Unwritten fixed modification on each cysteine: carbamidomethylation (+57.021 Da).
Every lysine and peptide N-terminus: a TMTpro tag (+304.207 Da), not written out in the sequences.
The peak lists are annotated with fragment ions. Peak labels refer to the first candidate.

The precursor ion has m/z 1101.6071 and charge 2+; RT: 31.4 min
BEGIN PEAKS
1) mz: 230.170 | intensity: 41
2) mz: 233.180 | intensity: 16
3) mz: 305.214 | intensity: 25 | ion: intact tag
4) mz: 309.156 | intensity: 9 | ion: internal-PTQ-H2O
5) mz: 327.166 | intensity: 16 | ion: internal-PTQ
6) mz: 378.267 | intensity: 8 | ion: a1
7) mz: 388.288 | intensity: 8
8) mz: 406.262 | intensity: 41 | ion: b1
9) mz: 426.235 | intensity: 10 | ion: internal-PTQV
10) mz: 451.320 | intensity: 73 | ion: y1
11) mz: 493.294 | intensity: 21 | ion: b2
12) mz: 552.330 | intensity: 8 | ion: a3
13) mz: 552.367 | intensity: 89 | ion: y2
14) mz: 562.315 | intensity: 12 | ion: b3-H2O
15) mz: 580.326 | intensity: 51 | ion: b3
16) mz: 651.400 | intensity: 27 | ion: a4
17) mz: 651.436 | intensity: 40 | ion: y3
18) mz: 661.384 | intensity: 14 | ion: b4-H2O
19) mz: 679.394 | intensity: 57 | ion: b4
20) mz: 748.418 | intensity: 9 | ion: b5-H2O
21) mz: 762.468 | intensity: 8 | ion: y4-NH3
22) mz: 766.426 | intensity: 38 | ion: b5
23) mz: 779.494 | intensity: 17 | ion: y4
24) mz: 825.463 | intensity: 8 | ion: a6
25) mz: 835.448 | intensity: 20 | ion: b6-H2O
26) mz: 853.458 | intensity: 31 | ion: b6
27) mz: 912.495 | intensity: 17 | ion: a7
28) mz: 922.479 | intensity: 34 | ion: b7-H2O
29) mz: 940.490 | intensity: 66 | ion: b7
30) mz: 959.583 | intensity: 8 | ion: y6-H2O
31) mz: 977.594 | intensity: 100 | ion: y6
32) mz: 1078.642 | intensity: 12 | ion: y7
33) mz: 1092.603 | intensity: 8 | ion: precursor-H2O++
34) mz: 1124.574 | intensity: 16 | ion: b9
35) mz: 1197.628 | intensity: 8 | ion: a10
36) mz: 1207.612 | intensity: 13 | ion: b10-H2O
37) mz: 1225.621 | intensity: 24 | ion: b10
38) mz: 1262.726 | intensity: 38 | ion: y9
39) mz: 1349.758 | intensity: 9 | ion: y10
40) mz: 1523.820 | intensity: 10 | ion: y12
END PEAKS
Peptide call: TSSVSSSPSTPTQVTK
Conf.: very high
Modifications: only the fixed ones
Explained intensity: 94%
Backbone bonds with an ion: 13 of 15
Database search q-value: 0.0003
Species: Rattus norvegicus
Precursor neutral mass: 2201.200 Da
Order not fixed by the main ion series: P8-S9, P11-T12

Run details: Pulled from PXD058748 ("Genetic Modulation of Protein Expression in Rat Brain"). Origin (species): Rattus norvegicus. Conditions of this sample: material: whole brain. The proteins were cleaved with trypsin. Fragmentation was carried out by HCD, with Orbitrap Fusion as the instrument.